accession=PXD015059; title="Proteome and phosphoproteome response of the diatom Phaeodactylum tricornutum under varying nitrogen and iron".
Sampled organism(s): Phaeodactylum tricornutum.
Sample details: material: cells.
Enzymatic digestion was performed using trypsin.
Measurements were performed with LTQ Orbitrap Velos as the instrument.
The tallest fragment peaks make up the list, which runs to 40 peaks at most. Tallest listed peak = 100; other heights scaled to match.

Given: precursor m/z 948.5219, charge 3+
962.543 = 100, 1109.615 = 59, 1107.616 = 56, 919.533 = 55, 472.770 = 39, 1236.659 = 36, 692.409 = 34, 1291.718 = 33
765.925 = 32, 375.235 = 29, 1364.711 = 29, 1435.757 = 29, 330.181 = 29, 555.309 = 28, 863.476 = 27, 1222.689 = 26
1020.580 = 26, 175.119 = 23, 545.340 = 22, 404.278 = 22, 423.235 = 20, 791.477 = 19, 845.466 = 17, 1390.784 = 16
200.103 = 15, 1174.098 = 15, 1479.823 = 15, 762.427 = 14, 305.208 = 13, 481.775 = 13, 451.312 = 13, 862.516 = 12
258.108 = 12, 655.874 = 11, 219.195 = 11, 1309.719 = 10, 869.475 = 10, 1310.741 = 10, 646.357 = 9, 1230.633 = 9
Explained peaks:
m/z 175.119: y1
m/z 375.235: y3
m/z 545.340: y5
m/z 692.409: y6
m/z 791.477: y7
m/z 862.516: y8
m/z 919.533: y9
m/z 1020.580: y10
m/z 1107.616: y11
m/z 1236.659: y12
m/z 1364.711: y13
m/z 1435.757: y14
m/z 404.278: b1
m/z 762.427: b4
m/z 863.476: b5
m/z 962.543: b6
m/z 1109.615: b7
m/z 1222.689: b8
m/z 1309.719: b9
m/z 1479.823: b11
m/z 845.466: b5-H2O
m/z 1291.718: b9-H2O
m/z 1390.784: b10-H2O
m/z 200.103: int. AQ
m/z 258.108: int. QE
Possible identities:
1) [iTRAQ8plex]-VTQETVFLSVAQESTGAVFGITVR	99%
Molecular formula: C120[13C]7H207N32[15N]O40
Precursor mass error: +1.9 ppm
Intensity explained: 74%
Backbone bonds with an ion: 19 of 23
Taxon: Phaeodactylum tricornutum
Observed mass: 2842.544 Da
Order not fixed by the main ion series: T2-E4, G20-I21, T22-V23